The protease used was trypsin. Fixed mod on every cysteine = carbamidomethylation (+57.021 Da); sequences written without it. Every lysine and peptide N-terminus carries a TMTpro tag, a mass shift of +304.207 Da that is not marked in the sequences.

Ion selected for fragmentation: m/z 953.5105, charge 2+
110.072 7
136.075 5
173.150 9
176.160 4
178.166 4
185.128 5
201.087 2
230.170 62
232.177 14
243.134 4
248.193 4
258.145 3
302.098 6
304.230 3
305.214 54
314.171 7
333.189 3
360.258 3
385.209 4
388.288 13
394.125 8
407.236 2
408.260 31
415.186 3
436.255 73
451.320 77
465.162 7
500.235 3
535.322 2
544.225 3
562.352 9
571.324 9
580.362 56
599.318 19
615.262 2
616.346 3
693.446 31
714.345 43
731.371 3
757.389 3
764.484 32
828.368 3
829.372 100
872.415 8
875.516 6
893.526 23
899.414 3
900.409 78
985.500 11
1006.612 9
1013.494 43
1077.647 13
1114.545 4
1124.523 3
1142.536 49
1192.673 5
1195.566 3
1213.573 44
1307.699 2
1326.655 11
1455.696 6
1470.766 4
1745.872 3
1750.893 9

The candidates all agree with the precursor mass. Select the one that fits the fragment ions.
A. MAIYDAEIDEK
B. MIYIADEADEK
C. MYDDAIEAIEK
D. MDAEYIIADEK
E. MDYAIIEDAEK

C
Matching the b and y ions to the spectrum gives 6 for A, 6 for B, 20 for C, 6 for D and 8 for E.

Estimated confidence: 99%
Fragment matches: 451.320 -> y1 | 580.362 -> y2 | 693.446 -> y3 | 764.484 -> y4 | 893.526 -> y5 | 1006.612 -> y6 | 1077.647 -> y7 | 1192.673 -> y8 | 1307.699 -> y9 | 1470.766 -> y10 | 436.255 -> b1 | 599.318 -> b2 | 714.345 -> b3 | 829.372 -> b4 | 900.409 -> b5 | 1013.494 -> b6 | 1142.536 -> b7 | 1213.573 -> b8 | 1326.655 -> b9 | 1455.696 -> b10 | 562.352 -> y2-H2O | 875.516 -> y5-H2O | 1124.523 -> b7-H2O | 1195.566 -> b8-H2O | 408.260 -> a1 | 571.324 -> a2 | 872.415 -> a5 | 985.500 -> a6 | 1114.545 -> a7 | 185.128 -> internal AI | 201.087 -> internal EA | 243.134 -> internal IE | 302.098 -> internal DDA | 314.171 -> internal AIE | 385.209 -> internal AIEA | 394.125 -> internal YDD | 465.162 -> internal YDDA | 136.075 -> immonium Y | 305.214 -> intact tag